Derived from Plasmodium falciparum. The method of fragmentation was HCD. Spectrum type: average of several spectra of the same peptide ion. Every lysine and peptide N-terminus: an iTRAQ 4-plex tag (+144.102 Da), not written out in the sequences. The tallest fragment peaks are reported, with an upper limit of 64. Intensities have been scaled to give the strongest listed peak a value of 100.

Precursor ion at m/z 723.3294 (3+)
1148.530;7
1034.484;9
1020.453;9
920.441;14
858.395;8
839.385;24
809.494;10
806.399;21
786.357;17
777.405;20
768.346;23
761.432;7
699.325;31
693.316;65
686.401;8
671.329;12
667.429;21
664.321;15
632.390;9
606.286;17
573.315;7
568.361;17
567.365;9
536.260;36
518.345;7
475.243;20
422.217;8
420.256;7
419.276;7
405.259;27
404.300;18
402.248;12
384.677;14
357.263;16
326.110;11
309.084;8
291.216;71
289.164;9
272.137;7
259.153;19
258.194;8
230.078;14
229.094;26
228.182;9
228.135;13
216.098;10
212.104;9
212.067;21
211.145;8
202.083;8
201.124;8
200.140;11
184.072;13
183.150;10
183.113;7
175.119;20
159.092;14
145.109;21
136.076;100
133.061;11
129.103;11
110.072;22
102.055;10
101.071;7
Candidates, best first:
1. NYNYSAYNNNLSMWNR, 99%
Mods: only the fixed ones
Formula: C92[13C]3H134N27[15N]O29S
Monoisotopic mass: 2166.9663 Da
Explained intensity: 53%
Backbone bonds with an ion: 14 of 15
Stretches of unproven order: A6-Y7
Peaks accounted for: 136.076 -> imm Y, 145.109 -> whole tag, 159.092 -> imm W, 175.119 -> y1, 183.113 -> int. LS-H2O, 200.140 -> int. NL-CO, 201.124 -> int. LS, 228.135 -> int. NL, 229.094 -> int. NN, 259.153 -> b1, 272.137 -> y2-NH3, 289.164 -> y2, 422.217 -> b2, 475.243 -> y3, 536.260 -> b3, 606.286 -> y4, 671.329 -> a4, 693.316 -> y5, 699.325 -> b4, 768.346 -> b5-H2O, 786.357 -> b5, 806.399 -> y6, 839.385 -> b6-H2O, 920.441 -> y7, 1020.453 -> b7, 1034.484 -> y8, 1148.530 -> y9